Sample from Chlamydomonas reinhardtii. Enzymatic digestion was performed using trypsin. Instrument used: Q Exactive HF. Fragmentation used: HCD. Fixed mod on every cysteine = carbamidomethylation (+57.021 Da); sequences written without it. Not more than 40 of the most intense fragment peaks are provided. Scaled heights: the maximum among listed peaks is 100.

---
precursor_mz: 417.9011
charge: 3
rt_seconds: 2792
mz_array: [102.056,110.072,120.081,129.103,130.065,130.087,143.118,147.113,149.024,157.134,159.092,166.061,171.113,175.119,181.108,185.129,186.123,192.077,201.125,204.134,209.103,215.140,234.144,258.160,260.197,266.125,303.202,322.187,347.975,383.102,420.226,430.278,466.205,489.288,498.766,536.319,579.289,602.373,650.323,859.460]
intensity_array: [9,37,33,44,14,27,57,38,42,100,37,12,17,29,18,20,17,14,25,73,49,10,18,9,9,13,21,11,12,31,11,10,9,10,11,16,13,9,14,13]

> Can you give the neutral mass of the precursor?
1250.681 Da. Working: subtract the proton mass 1.00728 from the m/z, then multiply by 3.

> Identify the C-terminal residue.
Residue: lysine (K).

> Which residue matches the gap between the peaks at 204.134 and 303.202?
Subtraction gives 99.068, which matches the residue mass of valine (V) (99.068).

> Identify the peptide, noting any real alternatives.
ALAHQELWVGK [high]

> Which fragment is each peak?
102.056 -> immonium E, 110.072 -> immonium H, 129.103 -> y1-H2O, 130.087 -> y1-NH3, 147.113 -> y1, 157.134 -> a2, 159.092 -> immonium W, 181.108 -> int. AH-CO, 185.129 -> b2, 186.123 -> y2-H2O, 204.134 -> y2, 209.103 -> int. AH, 266.125 -> int. HQ, 303.202 -> y3, 322.187 -> int. LAH, 466.205 -> int. AHQE, 489.288 -> y4, 498.766 -> y8 2+, 602.373 -> y5, 650.323 -> b6, 859.460 -> y7

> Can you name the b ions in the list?
b2 and b6.

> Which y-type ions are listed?
y1, y2, y3, y4, y5, y7 and y8.